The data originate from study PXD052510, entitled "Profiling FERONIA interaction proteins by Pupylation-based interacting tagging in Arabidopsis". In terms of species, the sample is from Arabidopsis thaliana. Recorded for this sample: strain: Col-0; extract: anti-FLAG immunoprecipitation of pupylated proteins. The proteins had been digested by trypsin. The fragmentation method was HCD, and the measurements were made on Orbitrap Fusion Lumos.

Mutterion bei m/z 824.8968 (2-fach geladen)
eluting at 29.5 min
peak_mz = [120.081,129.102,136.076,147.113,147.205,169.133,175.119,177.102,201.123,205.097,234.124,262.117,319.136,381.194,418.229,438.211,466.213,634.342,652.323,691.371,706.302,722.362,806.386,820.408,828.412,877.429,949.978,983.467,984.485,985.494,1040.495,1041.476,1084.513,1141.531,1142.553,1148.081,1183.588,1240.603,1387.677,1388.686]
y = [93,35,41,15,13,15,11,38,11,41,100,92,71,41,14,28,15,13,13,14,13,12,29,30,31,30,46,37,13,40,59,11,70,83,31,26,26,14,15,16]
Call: GFGFVTYADSSVVD(cam)K
Match confidence: 50%
Alternatives: (cam)-GFGFVTYADSSVVDK (10%); GFGFVTYAD(cam)SSVVDK (5%)
Observed mass: 1647.779 Da
Interpreted peaks, assuming the first: imm(F) = 120.081 | y1-H2O = 129.102 | imm(Y) = 136.076 | y1 = 147.113 | a2 = 177.102 | int. VT = 201.123 | b2 = 205.097 | a3 = 234.124 | b3 = 262.117 | y3 = 418.229 | y6 = 691.371 | y7 = 806.386 | y8 = 877.429 | y9 = 1040.495 | y10 = 1141.531 | y11 = 1240.603 | y12 = 1387.677 | y12 M+1 = 1388.686